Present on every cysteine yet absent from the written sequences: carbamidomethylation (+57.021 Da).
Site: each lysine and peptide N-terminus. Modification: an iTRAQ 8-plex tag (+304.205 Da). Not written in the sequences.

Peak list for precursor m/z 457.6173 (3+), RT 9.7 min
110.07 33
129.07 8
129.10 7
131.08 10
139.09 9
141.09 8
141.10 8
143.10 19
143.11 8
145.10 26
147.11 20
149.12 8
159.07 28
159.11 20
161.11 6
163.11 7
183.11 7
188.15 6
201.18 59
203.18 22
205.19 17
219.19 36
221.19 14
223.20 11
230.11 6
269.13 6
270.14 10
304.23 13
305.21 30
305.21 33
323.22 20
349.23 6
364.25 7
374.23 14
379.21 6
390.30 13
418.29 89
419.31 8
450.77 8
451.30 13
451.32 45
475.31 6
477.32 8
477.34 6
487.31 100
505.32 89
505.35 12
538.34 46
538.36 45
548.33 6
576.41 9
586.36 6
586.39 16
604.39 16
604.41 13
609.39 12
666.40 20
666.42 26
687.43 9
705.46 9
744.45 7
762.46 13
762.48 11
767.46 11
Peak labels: 451.32: y1 +K, 538.34: y2 +S, 609.39: y3 +A, 666.42: y4 +G, 767.46: y5 +T, 418.29: b1 +I, 505.32: b2 +S, 604.39: b3 +V, 762.46: b5 +TG, 487.31: b2-H2O, 586.39: b3-H2O, 687.43: b4-H2O, 744.45: b5-H2O, 390.30: a1, 477.34: a2, 576.41: a3, 129.07: int GA, 131.08: int TG-CO, 159.07: int TG, 230.11: int TGA, 305.21: whole tag
Top candidate: ISVTGASK
Probability correct: 0.99
Monoisotopic mass: 1369.8390 Da | Error: -6.5 ppm | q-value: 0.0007 | Residues whose order the peaks leave open: none

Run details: The sample was sourced from Arachis hypogaea. Conditions of this sample: run type: fraction series; material: shell; extract: high-pH reversed-phase peptide fraction; itraq channels: mixed treatment conditions. Digestion of the proteins employed trypsin. Spectrometer: TripleTOF 5600.